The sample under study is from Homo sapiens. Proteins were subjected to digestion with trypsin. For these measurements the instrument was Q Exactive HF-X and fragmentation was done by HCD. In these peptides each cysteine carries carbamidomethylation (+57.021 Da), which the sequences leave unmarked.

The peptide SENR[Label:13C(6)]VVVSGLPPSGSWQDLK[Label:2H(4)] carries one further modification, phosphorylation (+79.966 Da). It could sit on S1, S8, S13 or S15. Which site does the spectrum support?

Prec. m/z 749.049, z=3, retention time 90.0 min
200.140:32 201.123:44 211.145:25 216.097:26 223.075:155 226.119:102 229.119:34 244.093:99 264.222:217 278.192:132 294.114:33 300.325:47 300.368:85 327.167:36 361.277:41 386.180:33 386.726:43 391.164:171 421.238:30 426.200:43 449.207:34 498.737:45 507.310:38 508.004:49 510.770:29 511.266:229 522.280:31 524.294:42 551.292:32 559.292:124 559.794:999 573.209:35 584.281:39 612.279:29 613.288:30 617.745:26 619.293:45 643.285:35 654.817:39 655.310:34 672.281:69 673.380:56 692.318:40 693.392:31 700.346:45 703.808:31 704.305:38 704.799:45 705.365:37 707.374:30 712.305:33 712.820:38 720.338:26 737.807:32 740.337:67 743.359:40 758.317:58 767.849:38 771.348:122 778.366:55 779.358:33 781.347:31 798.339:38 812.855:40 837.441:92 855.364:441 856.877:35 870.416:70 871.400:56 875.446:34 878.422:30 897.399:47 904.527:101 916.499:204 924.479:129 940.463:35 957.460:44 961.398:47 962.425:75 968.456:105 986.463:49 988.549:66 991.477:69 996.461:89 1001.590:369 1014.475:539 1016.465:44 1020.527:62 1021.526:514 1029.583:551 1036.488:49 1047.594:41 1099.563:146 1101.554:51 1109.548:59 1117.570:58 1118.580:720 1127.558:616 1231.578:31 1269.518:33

For b5 at 672.281, b6 at 771.348 and b7 at 870.416, S1 gives a match and placement on S8 gives none. The ion evidence from y10^2+ at 559.794, y10 at 1118.580 and b10 at 1127.558 matches a modified S1 and not a modification on S13. A fit to y10^2+ at 559.794, y10 at 1118.580 and b10 at 1127.558 is obtained with S1 and not with S15. The modification lies on S1, hence S[Phospho]ENR[Label:13C(6)]VVVSGLPPSGSWQDLK[Label:2H(4)].

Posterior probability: 99%
What each peak is: int(DL-CO) at 201.123; int(LP) at 211.145; int(EN-CO) at 216.097; int(DL) at 229.119; int(EN) at 244.093; y2 at 264.222; b6^2+ at 386.180; b7-H3PO4^2+ at 386.726; int(PPSGS) at 426.200; b9-H2O^2+ at 498.737; y4 at 507.310; y9^2+ at 511.266; y10^2+ at 559.794; b4 at 573.209; int(PPSGSW) at 612.279; int(PSGSWQ) at 643.285; b5 at 672.281; b6-H3PO4 at 673.380; y5 at 693.392; prec-NH3^3+ at 743.359; b6 at 771.348; y7 at 837.441; b7 at 870.416; b9-H3PO4 at 916.499; y8 at 924.479; b8 at 957.460; b18^2+ at 991.477; b9-H2O at 996.461; b9 at 1014.475; y9 at 1021.526; b10-H3PO4 at 1029.583; a10 at 1099.563; y10-NH3 at 1101.554; b10-H2O at 1109.548; y10 at 1118.580; b10 at 1127.558